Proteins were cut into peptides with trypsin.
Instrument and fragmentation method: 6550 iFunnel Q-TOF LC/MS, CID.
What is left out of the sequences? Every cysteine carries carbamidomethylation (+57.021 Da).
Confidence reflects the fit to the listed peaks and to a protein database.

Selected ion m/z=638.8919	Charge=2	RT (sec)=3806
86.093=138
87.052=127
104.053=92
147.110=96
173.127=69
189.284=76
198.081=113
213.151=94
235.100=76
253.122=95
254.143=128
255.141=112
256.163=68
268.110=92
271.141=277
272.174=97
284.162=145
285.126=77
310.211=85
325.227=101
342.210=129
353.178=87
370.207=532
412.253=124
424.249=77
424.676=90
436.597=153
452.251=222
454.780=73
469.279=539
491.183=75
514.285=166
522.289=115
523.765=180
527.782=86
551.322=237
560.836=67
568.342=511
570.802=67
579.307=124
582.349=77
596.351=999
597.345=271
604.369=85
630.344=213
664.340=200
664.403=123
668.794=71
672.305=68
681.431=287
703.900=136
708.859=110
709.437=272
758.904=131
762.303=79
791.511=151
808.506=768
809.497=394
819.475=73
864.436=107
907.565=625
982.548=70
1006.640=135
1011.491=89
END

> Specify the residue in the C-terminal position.
R, arginine.

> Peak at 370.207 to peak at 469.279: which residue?
The match is valine (V): gap 99.072, residue mass 99.068.

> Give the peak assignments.
m/z 272.174: y2
m/z 596.351: y6
m/z 709.437: y7
m/z 808.506: y8
m/z 907.565: y9
m/z 1006.640: y10
m/z 560.836: y11²⁺
m/z 271.141: b3
m/z 370.207: b4
m/z 469.279: b5
m/z 568.342: b6
m/z 681.431: b7
m/z 255.141: y2-NH3
m/z 353.178: b4-NH3
m/z 452.251: b5-NH3
m/z 551.322: b6-NH3
m/z 664.403: b7-NH3
m/z 310.211: int VIP
m/z 412.253: int VNVV

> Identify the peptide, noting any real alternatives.
GVNVVVIPAGVPR, 99%

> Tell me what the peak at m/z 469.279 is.
Ion b5 is the peak at m/z 469.279: the first 5 residues (GVNVV), charge 1+.

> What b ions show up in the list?
b3, b4, b5, b6 and b7.

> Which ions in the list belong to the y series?
y2, y6, y7, y8, y9, y10 and y11.

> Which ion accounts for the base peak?
mz=596.351; ion=y6; description=the last 6 residues (PAGVPR), charge 1+